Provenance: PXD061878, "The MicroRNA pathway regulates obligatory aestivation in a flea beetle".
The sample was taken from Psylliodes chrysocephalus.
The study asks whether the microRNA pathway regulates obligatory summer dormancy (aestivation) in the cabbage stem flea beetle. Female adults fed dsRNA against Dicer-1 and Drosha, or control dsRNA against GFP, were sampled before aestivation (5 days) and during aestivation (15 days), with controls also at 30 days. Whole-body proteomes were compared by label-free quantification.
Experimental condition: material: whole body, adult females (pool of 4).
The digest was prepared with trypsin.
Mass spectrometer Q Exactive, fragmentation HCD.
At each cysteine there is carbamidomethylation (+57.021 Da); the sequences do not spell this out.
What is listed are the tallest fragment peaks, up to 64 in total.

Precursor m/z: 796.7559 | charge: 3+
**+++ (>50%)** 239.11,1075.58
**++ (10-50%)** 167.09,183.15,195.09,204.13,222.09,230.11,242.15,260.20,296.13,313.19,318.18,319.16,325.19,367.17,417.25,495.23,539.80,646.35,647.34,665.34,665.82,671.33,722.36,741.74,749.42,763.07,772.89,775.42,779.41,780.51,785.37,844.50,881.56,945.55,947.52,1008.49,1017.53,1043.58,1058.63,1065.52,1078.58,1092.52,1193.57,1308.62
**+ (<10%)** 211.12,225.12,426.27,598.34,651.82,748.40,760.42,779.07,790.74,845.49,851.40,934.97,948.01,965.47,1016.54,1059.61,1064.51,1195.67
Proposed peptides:
  THGAQGLWNVEHLTPVQM[Oxidation]LLK (99%)
Molecular formula: C107H170N30O30S
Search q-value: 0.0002
Source protein: Uncharacterized protein (PSYICH_LOCUS1754, A0A9P0CJC7)
Protein positions: 225-245
Protein's organism: Psylliodes chrysocephalus
Measured neutral mass: 2387.246 Da
What each peak is: 260.20 = y2; 844.50 = y7; 945.55 = y8; 1058.63 = y9; 1195.67 = y10; 598.34 = y10++; 947.52 = y16++; 1075.58 = y19++; 763.07 = y20+++; 239.11 = b2; 296.13 = b3; 367.17 = b4; 495.23 = b5; 665.34 = b7; 851.40 = b8; 965.47 = b9; 1064.51 = b10; 1193.57 = b11; 665.82 = b12++; 722.36 = b13++; 772.89 = b14++; 934.97 = b17++; 1008.49 = b18++; 760.42 = y13-H2O++; 211.12 = a2; 775.42 = prec-CH4SO+++; 790.74 = prec-H2O+++; 167.09 = HG-CO internal; 195.09 = HG internal; 325.19 = PVQ internal; 1065.52 = b10 isotope